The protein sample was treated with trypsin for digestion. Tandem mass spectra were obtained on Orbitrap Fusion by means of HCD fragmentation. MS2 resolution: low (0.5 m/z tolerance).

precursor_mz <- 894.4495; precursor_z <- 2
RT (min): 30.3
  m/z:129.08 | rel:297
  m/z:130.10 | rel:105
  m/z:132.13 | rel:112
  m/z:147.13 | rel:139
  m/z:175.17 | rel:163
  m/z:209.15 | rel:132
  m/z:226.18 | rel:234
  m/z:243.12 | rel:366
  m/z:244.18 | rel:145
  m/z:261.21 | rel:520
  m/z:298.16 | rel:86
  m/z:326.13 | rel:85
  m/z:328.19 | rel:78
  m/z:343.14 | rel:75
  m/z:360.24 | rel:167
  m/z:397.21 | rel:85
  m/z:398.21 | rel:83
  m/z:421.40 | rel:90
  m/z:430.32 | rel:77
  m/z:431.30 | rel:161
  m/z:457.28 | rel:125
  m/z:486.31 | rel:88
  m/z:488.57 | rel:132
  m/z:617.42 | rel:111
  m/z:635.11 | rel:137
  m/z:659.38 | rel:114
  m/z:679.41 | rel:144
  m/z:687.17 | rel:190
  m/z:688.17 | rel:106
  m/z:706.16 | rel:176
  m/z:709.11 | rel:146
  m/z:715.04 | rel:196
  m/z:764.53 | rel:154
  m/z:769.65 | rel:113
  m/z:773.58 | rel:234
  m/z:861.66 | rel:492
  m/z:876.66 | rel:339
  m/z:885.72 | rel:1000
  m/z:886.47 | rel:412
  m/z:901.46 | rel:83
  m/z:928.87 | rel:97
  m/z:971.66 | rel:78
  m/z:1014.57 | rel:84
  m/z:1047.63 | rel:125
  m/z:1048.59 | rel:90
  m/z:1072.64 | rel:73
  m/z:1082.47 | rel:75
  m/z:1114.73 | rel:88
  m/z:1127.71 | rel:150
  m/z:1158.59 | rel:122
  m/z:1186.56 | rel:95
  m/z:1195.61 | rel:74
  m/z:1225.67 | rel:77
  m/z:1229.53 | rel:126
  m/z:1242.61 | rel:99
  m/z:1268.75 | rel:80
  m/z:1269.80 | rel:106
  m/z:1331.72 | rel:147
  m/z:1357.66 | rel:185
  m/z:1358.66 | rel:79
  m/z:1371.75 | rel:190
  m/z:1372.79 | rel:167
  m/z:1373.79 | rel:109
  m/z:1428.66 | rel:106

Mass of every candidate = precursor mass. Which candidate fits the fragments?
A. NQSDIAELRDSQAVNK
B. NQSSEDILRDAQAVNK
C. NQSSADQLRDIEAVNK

The answer is B. Matched b and y ion counts: 12 for A, 18 for B and 13 for C.

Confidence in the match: 99%
Marked peaks:
129.08 → y1-H2O+
147.13 → y1+
226.18 → b2-NH3+
243.12 → b2+
261.21 → y2+
343.14 → y3-NH3+
360.24 → y3+
431.30 → y4+
679.41 → b12++
715.04 → b13++
764.53 → b14++ or y14-H2O++
773.58 → y14++
885.72 → p-H2O++
901.46 → y8+
1014.57 → y9+
1127.71 → y10+
1158.59 → b10+
1225.67 → y11-NH3+
1229.53 → b11+
1242.61 → y11+
1357.66 → b12+
1358.66 → b12+ iso1
1371.75 → y12+
1372.79 → y12+ iso1
1428.66 → b13+